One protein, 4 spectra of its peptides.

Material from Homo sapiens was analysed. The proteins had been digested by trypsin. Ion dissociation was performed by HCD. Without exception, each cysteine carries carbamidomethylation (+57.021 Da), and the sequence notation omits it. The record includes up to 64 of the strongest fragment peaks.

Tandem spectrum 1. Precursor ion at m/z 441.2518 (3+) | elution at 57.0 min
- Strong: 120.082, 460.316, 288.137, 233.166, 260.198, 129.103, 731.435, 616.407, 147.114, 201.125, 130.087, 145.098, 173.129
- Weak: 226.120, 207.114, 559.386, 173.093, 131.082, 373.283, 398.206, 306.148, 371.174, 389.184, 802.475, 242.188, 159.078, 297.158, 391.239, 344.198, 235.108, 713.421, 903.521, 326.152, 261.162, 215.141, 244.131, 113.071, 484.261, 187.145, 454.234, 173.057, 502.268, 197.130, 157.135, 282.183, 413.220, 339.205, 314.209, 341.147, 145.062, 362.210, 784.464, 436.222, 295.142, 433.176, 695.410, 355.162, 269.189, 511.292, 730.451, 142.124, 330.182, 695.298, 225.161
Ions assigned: 120.082 immonium F | 129.103 y1-H2O+ | 130.087 y1-NH3+ | 131.082 a2+ | 145.062 int. N[Deamidated]G-CO | 145.098 int. TA-CO | 147.114 y1+ | 159.078 b2+ | 173.057 int. N[Deamidated]G | 173.093 int. TA | 173.129 int. SL-CO | 187.145 y3++ | 197.130 int. IT-H2O | 201.125 int. SL | 207.114 int. SF-CO | 215.141 int. IT | 226.120 int. GVS-H2O | 233.166 int. FI-CO | 235.108 int. SF | 242.188 y2-H2O+ | 244.131 int. GVS | 260.198 y2+ | 261.162 int. FI | 288.137 b3-H2O+ | 306.148 b3+ | 314.209 int. SLL | 344.198 int. FIT-H2O | 362.210 int. FIT | 373.283 y3+ | 460.316 y4+ | 502.268 b5-H2O+ | 559.386 y5+ | 616.407 y6+ | 713.421 y7-H2O+ | 731.435 y7+ | 784.464 y8-H2O+ | 802.475 y8+ | 903.521 y9+
Possible sequences:
1. ASFITAN[Deamidated]GVSLLK | secure, 99%

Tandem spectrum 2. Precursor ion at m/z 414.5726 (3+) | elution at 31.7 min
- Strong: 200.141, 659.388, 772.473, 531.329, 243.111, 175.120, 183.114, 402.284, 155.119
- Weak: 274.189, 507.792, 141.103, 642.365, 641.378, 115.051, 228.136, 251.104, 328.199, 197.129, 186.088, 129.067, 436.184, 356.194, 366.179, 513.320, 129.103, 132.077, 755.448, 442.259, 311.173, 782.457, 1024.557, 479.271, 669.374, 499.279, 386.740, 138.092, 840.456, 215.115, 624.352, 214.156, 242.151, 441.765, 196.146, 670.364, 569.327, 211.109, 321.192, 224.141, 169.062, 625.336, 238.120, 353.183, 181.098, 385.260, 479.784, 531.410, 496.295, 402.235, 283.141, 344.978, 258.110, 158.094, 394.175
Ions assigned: 115.051 int. GG | 158.094 y1-NH3+ | 175.120 y1+ | 186.088 int. GQ | 200.141 a2+ | 211.109 b2-NH3+ | 214.156 int. QI-CO | 228.136 b2+ | 242.151 int. QI | 243.111 int. GGQ | 258.110 int. QE | 274.189 y2+ | 321.192 y5-H2O++ | 356.194 int. IGGQ | 385.260 y3-NH3+ | 386.740 y6++ | 402.284 y3+ | 441.765 y7-H2O++ | 442.259 y7-NH3++ | 499.279 y9-NH3++ | 507.792 y9++ | 513.320 y4-H2O+ | 531.329 y4+ | 641.378 y5-H2O+ | 642.365 y5-NH3+ | 659.388 y5+ | 755.448 y6-NH3+ | 772.473 y6+
Possible sequences:
1. NIGGQIQEKVR | secure, 99%

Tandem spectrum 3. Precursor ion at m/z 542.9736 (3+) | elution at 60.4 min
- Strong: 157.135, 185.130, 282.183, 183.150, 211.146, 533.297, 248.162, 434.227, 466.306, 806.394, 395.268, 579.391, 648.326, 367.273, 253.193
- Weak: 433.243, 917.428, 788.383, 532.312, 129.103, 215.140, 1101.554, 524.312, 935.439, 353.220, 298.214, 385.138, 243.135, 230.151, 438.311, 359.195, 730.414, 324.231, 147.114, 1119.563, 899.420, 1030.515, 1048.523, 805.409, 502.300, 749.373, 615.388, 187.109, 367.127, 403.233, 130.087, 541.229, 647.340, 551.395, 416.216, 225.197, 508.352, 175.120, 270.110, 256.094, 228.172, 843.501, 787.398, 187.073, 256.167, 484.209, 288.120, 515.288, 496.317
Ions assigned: 129.103 y1-H2O+ | 130.087 y1-NH3+ | 147.114 y1+ | 157.135 a2+ | 183.150 int. IP-CO | 185.130 b2+ | 187.073 int. EG | 211.146 int. IP | 215.140 int. LE-CO | 230.151 y2-H2O+ | 243.135 int. LE | 248.162 y2+ | 270.110 int. EGT-H2O | 282.183 int. PLA | 288.120 int. EGT | 298.214 b3+ | 324.231 int. LIP | 359.195 y3-H2O+ | 367.273 a4+ | 395.268 b4+ | 416.216 y4-H2O+ | 434.227 y4+ | 508.352 b5+ | 515.288 y5-H2O+ | 524.312 int. PLALE | 533.297 y5+ | 551.395 a6+ | 579.391 b6+ | 648.326 y6+ | 749.373 y7+ | 788.383 y8-H2O+ | 806.394 y8+ | 917.428 y9-H2O+ | 935.439 y9+ | 1030.515 y10-H2O+ | 1048.523 y10+ | 1101.554 y11-H2O+ | 1119.563 y11+
Possible sequences:
1. ALIPLALEGTDVGQ[Deamidated]TK | secure, 99%

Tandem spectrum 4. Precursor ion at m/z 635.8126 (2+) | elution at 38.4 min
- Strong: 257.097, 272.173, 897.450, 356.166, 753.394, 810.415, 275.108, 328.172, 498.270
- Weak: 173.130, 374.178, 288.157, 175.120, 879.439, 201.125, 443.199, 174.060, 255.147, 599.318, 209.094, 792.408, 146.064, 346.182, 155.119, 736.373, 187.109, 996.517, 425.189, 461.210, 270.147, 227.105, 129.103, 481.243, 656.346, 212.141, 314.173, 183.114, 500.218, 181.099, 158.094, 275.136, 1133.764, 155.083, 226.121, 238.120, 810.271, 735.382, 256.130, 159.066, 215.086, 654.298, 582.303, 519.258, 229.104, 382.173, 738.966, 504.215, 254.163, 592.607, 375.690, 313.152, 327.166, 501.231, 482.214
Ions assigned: 146.064 a1+ | 155.083 int. GP | 158.094 y1-NH3+ | 173.130 int. TV-CO | 174.060 b1+ | 175.120 y1+ | 183.114 int. TV-H2O | 187.109 int. VS | 201.125 int. TV | 209.094 int. PE-H2O | 227.105 int. PE | 238.120 int. PGT-H2O | 254.163 y2-H2O+ | 255.147 y2-NH3+ | 256.130 int. PGT | 257.097 b2-H2O+ | 270.147 int. TVS-H2O | 272.173 y2+ | 275.108 b2+ | 288.157 int. TVS | 313.152 int. GPGT | 346.182 a3+ | 356.166 b3-H2O+ | 374.178 b3+ | 443.199 b4-H2O+ | 461.210 b4+ | 481.243 y4-NH3+ | 498.270 y4+ | 500.218 b5-H2O+ | 599.318 y5+ | 654.298 b7-H2O+ | 656.346 y6+ | 735.382 y7-H2O+ | 736.373 y7-NH3+ | 753.394 y7+ | 792.408 y8-H2O+ | 810.415 y8+ | 879.439 y9-H2O+ | 897.450 y9+ | 996.517 y10+
Possible sequences:
1. [Acetyl]-MTVSGPGTPEPR | secure, 99%

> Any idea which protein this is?
Protein unc-45 homolog A (UNC45A, Q9H3U1).

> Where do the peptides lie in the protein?
MTVSGPGTPEPR (1-12), NIGGQIQEKVR (134-144), ASFITANGVSLLK (471-483), ALIPLALEGTDVGQTK (692-707).

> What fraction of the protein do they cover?
The peptides include 52 of the 944 residues of the protein (6%).